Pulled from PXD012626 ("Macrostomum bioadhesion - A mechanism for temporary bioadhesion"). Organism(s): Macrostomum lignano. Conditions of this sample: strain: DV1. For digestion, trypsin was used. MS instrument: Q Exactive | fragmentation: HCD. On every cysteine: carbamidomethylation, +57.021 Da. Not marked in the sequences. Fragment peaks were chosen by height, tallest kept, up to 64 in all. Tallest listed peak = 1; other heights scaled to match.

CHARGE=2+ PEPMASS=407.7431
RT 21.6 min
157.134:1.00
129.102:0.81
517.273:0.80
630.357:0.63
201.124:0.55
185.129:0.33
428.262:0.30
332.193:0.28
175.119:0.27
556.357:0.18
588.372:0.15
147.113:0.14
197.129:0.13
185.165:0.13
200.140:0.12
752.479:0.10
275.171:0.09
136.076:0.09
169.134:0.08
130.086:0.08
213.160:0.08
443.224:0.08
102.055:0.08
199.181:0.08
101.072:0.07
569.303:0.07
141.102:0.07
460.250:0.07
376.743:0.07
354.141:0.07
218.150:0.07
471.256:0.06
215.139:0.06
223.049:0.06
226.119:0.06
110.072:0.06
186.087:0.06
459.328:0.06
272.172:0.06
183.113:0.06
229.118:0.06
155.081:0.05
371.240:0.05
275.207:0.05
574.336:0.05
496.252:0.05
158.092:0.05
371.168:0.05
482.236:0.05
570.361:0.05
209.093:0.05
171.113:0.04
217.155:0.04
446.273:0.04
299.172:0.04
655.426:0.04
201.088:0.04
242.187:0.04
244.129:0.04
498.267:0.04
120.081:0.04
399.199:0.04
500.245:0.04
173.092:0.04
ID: ALIGQGGAK (99%)
Modifications: none
Elemental formula: C35H63N11O11
Bond coverage: 7 of 8
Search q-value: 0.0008
Neutral mass: 813.472 Da
Order not fixed by the main ion series: A1-L2
Explained peaks: [(101.072, "immonium Q"), (129.102, "y1-18"), (130.086, "y1-17"), (147.113, "y1"), (157.134, "a2"), (158.092, "GQ-28 internal"), (171.113, "IG internal"), (185.129, "b2"), (186.087, "GQ internal"), (200.140, "y2-18"), (201.124, "y2-17"), (218.150, "y2"), (275.171, "y3"), (299.172, "IGQ internal"), (332.193, "y4"), (443.224, "y5-17"), (460.250, "y5"), (500.245, "y6-17"), (517.273, "y6"), (630.357, "y7")]